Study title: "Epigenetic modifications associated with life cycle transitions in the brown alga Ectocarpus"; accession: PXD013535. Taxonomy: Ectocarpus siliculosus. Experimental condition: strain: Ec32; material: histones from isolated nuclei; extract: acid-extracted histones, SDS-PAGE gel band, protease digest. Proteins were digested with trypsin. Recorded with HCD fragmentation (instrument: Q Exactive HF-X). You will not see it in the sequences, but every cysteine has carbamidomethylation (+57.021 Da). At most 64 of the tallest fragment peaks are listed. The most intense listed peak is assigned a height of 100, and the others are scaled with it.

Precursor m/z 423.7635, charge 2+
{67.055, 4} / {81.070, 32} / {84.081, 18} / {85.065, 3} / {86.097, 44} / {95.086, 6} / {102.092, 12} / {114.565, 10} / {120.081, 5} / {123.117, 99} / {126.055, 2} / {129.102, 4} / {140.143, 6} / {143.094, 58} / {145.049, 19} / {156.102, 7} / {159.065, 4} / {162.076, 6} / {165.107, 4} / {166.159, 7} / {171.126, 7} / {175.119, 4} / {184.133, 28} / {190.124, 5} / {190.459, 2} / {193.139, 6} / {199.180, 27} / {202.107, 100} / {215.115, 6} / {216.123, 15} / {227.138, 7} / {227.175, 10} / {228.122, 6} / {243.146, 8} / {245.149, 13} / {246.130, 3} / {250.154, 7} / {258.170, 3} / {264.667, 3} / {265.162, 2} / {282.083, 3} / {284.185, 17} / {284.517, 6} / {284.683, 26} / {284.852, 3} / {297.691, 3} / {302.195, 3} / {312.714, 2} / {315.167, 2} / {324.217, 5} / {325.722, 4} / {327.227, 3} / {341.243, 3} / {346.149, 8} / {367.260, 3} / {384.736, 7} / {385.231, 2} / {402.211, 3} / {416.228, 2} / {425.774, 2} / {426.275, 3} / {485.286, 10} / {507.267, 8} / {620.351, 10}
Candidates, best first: {"LLLGFQR": "highly likely, 85%"}
Modifications: none
Molecular formula: C40H67N11O9
Theoretical neutral mass: 845.5123 Da
Mass error: +0.1 ppm
Protein match: Inositol 2-dehydrogenase (Esi_0249_0030, D7FTB5)
Protein positions: 168-174
Organism: Ectocarpus siliculosus
Neutral mass: 845.512 Da
Order not fixed by the main ion series: G4-Q6
Annotated peaks:
{67.055, 4} (?) / {81.070, 32} (?) / {84.081, 18} (?) / {85.065, 3} (?) / {86.097, 44} (Imm-L/I) / {95.086, 6} (?) / {102.092, 12} (?) / {114.565, 10} (?) / {120.081, 5} (Imm-F) / {123.117, 99} (?) / {126.055, 2} (?) / {129.102, 4} (?) / {140.143, 6} (?) / {143.094, 58} (?) / {145.049, 19} (?) / {156.102, 7} (?) / {159.065, 4} (?) / {162.076, 6} (?) / {165.107, 4} (?) / {166.159, 7} (?) / {171.126, 7} (?) / {175.119, 4} (y1+) / {184.133, 28} (?) / {190.124, 5} (?) / {190.459, 2} (?) / {193.139, 6} (?) / {199.180, 27} (a2+) / {202.107, 100} (?) / {215.115, 6} (?) / {216.123, 15} (?) / {227.138, 7} (?) / {227.175, 10} (b2+) / {228.122, 6} (?) / {243.146, 8} (?) / {245.149, 13} (?) / {246.130, 3} (?) / {250.154, 7} (?) / {258.170, 3} (?) / {264.667, 3} (?) / {265.162, 2} (?) / {282.083, 3} (?) / {284.185, 17} (?) / {284.517, 6} (?) / {284.683, 26} (?) / {284.852, 3} (?) / {297.691, 3} (?) / {302.195, 3} (?) / {312.714, 2} (?) / {315.167, 2} (?) / {324.217, 5} (?) / {325.722, 4} (?) / {327.227, 3} (?) / {341.243, 3} (?) / {346.149, 8} (?) / {367.260, 3} (?) / {384.736, 7} (?) / {385.231, 2} (?) / {402.211, 3} (?) / {416.228, 2} (?) / {425.774, 2} (?) / {426.275, 3} (?) / {485.286, 10} (?) / {507.267, 8} (y4+) / {620.351, 10} (y5+)